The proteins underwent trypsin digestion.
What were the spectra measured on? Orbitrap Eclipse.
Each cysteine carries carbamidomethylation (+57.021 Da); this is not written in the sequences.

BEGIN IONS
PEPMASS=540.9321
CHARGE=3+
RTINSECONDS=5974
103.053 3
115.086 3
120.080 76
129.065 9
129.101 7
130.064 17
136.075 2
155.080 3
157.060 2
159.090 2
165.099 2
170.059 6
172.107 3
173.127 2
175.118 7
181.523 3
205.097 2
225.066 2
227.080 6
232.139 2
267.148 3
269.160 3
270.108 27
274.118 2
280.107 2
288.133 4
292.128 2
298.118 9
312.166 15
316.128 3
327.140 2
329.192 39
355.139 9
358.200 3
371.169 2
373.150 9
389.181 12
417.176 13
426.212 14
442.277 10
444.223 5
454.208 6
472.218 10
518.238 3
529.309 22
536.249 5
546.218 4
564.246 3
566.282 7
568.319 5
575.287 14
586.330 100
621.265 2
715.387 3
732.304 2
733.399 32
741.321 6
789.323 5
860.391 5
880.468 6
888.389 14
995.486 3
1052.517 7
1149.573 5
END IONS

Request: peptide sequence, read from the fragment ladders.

The precursor ion at m/z 540.9321 carries charge 3+, so its neutral mass is 1619.774 Da.

Reading the y ions from the C-terminus, with water plus a proton (19.018) as the start:
y1 175.118: +156.100 = R
y2 232.139: +57.021 = G
y3 329.192: +97.053 = P
y4 442.277: +113.085 = L/I
y5 529.309: +87.032 = S
y6 586.330: +57.021 = G
y7 733.399: +147.069 = F
y8 880.468: +147.069 = F
y9 995.486: +115.018 = D
y10 1052.517: +57.031 = G
y11 1149.573: +97.056 = P
Subtracting the last y ion from MH+: 471.21 = an unread stretch

b-ion ladder, read starting at the N-terminus, from a single proton (1.007):
b2 316.128: +315.121 = possibly E + W (order not shown)
b3 373.150: +57.022 = G
b4 472.218: +99.068 = V
b ion 741.321: +269.103 = an unread stretch
b ion 888.389: +147.068 = F

So far the sequence reads <315.121>GVPGDFFGSLPGR, with masses in place of the unread parts. Read L as L or I.

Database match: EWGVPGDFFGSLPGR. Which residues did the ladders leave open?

Gap 315.121 -> EW (315.122)
Peptide mass: 1619.773 Da (calculated).

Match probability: 99%
Annotation: 586.330 (y6), 120.080 (immonium F), 329.192 (y3), 733.399 (y7), 270.108 (internal PGD), 529.309 (y5), 312.166 (y3-NH3), 575.287 (y11++), 888.389 (b8), 417.176 (internal PGDF), 442.277 (y4), 472.218 (b4), 373.150 (b3), 298.118 (b2-H2O), 355.139 (b3-H2O), 566.282 (y11-H2O++), 175.118 (y1), 1052.517 (y10), 880.468 (y8), 454.208 (b4-H2O), 741.321 (b7), 1149.573 (y11), 444.223 (a4), 568.319 (y6-H2O), 860.391 (a8), 288.133 (a2), 564.246 (internal PGDFF), 358.200 (y7-H2O++), 715.387 (y7-H2O), 155.080 (internal PG), 995.486 (y9), 316.128 (b2), 232.139 (y2), 292.128 (internal FGS), 274.118 (internal FGS-H2O), 165.099 (y3++), 159.090 (immonium W), 621.265 (internal PGDFFG), 205.097 (internal FG)